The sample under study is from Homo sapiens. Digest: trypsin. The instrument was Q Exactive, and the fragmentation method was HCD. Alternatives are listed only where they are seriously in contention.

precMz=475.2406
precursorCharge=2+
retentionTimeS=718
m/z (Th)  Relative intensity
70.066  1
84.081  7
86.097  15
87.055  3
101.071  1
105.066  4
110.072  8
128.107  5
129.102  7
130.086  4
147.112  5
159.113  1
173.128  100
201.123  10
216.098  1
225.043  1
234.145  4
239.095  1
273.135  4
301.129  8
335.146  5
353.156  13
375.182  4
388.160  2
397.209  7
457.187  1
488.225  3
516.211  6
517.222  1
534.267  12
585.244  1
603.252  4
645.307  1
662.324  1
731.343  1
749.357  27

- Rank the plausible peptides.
  SISQHYSK
Estimated probability: 99%
Competing matches: nothing close

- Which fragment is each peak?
  84.081: Imm-K-NH3
86.097: Imm-L/I
101.071: Imm-Q
110.072: Imm-H
129.102: y_1-H2O
130.086: y_1-NH3
147.112: y_1
173.128: a_2
201.123: b_2
216.098: int. SQ
234.145: y_2
273.135: int. HY-CO
301.129: int. HY
335.146: int. SQH-H2O
353.156: int. SQH
375.182: y_6 2+
388.160: int. HYS
397.209: y_3
534.267: y_4
662.324: y_5
731.343: y_6-H2O
749.357: y_6

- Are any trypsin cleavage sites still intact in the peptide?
  It has none.

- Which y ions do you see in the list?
  y1, y2, y3, y4, y5 and y6.

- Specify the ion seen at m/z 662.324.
  For m/z 662.324, the assignment is y_5: the last 5 residues (QHYSK), charge 1+.